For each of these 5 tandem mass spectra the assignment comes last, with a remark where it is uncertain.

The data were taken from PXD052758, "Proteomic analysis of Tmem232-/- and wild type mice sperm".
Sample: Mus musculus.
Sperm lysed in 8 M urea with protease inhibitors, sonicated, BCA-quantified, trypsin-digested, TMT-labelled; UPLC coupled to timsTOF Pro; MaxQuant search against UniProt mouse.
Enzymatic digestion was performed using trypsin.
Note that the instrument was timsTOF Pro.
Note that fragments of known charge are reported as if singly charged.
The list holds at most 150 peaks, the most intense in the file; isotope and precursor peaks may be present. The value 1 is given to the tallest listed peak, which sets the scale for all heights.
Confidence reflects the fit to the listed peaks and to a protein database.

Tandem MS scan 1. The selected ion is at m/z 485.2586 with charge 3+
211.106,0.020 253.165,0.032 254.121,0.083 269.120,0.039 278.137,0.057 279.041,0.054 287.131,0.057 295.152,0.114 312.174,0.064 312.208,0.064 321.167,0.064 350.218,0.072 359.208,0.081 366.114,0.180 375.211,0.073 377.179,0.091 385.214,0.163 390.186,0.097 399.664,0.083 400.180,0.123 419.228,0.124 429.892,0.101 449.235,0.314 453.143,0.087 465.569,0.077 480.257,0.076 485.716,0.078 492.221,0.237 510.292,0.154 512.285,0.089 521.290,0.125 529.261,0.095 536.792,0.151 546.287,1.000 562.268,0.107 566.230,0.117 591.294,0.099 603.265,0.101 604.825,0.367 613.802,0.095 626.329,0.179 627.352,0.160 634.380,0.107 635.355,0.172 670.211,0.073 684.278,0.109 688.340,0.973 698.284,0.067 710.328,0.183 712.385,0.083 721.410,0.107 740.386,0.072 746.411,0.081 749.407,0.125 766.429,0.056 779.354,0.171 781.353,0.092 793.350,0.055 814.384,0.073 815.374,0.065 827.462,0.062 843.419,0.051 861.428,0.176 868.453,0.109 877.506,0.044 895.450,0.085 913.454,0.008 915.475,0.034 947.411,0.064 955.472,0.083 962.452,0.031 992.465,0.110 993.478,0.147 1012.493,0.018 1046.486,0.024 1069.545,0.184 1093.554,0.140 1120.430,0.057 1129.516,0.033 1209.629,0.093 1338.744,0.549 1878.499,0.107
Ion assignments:
211.106	b2-H2O+
287.131	y2-NH3+
375.211	b6-NH3++
385.214	b3+
492.221	y4+
510.292	b9++
591.294	y5+
604.825	y10-NH3++
635.355	int PQRPVG
688.340	y6+
749.407	b6-NH3+
766.429	b6+
955.472	y8-NH3+
1069.545	y9+
1338.744	y11+
Sequences that fit:
* DLRPQRPVGMER (confidence 0.99)
Error: -5.5 ppm
Cleavages seen: 6 of 11
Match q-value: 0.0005
Organism: Mus musculus

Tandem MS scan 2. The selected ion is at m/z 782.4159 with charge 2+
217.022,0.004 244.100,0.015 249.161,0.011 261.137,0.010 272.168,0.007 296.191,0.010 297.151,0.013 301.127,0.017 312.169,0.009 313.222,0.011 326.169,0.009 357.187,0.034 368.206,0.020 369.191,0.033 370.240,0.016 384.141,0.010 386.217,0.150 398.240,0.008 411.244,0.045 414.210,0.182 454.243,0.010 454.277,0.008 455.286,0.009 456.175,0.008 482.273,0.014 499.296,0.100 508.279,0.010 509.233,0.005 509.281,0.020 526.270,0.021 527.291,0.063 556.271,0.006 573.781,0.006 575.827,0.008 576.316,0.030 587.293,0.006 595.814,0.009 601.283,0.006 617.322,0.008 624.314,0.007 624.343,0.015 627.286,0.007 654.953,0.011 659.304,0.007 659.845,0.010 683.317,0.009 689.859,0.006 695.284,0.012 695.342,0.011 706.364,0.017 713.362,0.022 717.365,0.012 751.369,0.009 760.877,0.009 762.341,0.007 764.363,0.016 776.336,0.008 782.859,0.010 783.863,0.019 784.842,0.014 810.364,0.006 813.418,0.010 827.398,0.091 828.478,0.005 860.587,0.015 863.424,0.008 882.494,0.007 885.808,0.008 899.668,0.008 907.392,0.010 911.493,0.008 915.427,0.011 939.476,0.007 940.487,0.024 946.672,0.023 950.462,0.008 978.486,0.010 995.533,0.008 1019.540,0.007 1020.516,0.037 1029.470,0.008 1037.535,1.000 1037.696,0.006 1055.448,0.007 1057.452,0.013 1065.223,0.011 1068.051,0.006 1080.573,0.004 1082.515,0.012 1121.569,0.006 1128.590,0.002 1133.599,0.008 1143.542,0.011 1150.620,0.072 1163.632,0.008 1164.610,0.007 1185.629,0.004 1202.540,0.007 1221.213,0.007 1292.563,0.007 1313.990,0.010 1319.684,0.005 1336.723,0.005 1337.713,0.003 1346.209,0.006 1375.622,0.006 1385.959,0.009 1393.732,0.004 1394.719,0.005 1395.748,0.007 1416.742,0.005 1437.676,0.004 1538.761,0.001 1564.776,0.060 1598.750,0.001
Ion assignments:
326.169	int PLD
386.217	a4+
411.244	y3+
414.210	b4+
454.243	int GWIP
509.281	b5-H2O+
526.270	y4+
527.291	b5+
624.343	b6+
659.845	y11-H2O++
695.342	y6-NH3+
810.364	y7-NH3+
827.398	y7+
911.493	a9+
939.476	b9+
940.487	y8+
1019.540	y9-H2O+
1020.516	y9-NH3+
1037.535	y9+
1133.599	y10-NH3+
1150.620	y10+
1319.684	y11-NH3+
1393.732	y12+
Sequences that fit:
* GIGWIPLDSVDHVR (confidence 0.90)
Error: -2.1 ppm
Cleavages seen: 8 of 13
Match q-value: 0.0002
Organism: Mus musculus

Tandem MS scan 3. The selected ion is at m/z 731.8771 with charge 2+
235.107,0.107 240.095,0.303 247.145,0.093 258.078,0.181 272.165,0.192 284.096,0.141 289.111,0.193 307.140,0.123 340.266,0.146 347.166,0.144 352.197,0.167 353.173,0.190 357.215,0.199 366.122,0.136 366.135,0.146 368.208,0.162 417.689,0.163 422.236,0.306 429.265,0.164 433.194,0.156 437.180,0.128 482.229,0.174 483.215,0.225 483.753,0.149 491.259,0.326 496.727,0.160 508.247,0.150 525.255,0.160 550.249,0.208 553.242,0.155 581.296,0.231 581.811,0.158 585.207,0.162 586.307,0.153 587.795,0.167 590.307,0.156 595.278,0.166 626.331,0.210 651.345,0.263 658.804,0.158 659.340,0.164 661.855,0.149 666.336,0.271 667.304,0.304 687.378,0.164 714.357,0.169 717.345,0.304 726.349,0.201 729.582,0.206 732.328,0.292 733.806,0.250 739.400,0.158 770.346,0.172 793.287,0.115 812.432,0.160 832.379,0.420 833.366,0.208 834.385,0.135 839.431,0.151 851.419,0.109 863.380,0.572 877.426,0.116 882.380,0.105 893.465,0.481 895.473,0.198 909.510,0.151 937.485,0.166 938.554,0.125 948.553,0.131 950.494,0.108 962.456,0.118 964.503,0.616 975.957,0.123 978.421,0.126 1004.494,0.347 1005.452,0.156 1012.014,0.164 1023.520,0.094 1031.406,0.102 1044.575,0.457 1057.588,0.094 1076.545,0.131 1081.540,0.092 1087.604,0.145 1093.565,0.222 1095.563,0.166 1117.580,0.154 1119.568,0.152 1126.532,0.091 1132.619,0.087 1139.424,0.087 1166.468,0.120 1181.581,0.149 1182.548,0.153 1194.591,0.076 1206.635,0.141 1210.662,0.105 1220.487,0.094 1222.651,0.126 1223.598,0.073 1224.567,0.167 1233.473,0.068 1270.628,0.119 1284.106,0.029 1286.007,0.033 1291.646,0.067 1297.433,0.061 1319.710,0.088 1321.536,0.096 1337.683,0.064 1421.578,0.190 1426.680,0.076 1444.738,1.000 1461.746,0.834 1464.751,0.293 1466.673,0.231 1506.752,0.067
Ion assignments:
240.095	b2-NH3+
352.197	b3-H2O+
422.236	y3+
482.229	b4-NH3+
651.345	y5+
659.340	y11-NH3++
893.465	y7+
964.503	y8+
1023.520	b9-H2O+
1076.545	y9-NH3+
1093.565	y9+
1206.635	y10+
Sequences that fit:
* QQLEAELQTFQK (confidence 0.98)
Error: -4.6 ppm
Cleavages seen: 6 of 11
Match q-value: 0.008
Organism: Mus musculus

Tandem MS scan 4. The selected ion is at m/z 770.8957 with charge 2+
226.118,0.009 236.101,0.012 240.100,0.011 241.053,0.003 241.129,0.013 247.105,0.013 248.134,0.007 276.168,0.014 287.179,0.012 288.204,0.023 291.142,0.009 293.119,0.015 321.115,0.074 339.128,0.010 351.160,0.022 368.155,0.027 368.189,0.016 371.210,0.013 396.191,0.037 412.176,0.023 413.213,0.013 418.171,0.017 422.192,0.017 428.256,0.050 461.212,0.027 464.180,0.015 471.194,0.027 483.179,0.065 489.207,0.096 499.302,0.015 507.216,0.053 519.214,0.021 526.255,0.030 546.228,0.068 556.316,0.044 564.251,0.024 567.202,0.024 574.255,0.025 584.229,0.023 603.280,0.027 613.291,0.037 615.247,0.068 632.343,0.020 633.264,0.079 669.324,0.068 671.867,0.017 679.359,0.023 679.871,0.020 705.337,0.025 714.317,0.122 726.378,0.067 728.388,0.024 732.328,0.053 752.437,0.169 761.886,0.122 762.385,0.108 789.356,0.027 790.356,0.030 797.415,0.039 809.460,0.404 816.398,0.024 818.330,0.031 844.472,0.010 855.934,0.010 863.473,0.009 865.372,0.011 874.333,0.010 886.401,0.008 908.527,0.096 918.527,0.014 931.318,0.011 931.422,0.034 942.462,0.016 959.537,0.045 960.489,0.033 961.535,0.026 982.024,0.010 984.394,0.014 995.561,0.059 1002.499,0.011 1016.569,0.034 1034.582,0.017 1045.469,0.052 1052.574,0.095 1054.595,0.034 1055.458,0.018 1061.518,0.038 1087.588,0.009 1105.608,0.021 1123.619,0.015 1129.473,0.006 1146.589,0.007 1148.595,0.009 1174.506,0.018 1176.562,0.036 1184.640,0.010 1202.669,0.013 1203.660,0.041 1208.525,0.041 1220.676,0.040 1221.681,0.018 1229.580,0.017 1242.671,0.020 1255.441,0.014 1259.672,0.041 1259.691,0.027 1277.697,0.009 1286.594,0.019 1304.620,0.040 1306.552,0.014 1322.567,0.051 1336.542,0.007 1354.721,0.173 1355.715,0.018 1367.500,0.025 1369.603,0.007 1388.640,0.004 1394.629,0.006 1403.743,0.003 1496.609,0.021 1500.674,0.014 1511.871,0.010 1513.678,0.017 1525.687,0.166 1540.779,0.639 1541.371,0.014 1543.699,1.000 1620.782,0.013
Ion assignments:
499.302	y4+
615.247	b5-H2O+
633.264	b5+
714.317	b6-H2O+
732.328	b6+
752.437	y6+
761.886	prec-H2O++
762.385	prec-H2O++ M+1
789.356	b7+
809.460	y7+
908.527	y8+
Sequences that fit:
* [Gln->pyro-Glu]-QTFSWVGRPLPNR (confidence 0.60)

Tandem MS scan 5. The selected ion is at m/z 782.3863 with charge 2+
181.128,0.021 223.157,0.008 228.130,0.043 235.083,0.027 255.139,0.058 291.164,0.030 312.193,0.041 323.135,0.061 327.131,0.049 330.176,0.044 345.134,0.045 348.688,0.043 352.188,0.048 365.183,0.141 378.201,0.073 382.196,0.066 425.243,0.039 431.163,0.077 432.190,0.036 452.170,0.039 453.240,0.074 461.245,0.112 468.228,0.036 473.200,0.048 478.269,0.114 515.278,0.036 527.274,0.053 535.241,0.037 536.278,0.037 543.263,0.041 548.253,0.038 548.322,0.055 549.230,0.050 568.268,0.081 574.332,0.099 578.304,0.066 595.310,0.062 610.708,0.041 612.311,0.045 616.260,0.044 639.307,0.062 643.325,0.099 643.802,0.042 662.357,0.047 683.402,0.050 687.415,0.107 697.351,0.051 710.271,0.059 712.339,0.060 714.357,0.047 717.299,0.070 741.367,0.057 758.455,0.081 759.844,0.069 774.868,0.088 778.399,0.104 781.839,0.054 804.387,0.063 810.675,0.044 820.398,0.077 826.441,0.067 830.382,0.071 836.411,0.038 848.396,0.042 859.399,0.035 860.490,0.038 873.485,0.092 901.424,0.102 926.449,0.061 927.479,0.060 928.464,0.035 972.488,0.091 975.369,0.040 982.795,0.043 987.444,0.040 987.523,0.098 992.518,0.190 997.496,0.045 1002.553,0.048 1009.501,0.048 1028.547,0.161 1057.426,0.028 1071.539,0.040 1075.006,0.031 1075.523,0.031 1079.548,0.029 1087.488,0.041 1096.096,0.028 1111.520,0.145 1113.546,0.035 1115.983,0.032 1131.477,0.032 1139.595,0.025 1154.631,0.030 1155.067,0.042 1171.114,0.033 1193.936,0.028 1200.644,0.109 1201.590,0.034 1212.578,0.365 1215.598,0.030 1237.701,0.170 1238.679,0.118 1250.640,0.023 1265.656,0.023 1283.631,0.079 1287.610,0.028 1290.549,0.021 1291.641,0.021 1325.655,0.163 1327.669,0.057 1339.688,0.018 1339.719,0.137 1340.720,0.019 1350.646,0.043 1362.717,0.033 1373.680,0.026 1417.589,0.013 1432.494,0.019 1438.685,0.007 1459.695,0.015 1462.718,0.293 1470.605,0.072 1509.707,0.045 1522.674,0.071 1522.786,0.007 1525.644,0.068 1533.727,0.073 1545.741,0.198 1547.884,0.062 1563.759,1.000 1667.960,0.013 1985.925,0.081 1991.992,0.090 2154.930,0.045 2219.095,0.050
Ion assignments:
820.398	b7+
1075.523	y9+
1212.578	y10+
1325.655	y11+
1462.718	y12+
1563.759	prec+
Sequences that fit:
* THLHPSFHGHHEK (confidence 0.55)
* M[Oxidation]ALGSTNLNAALESR (confidence 0.05)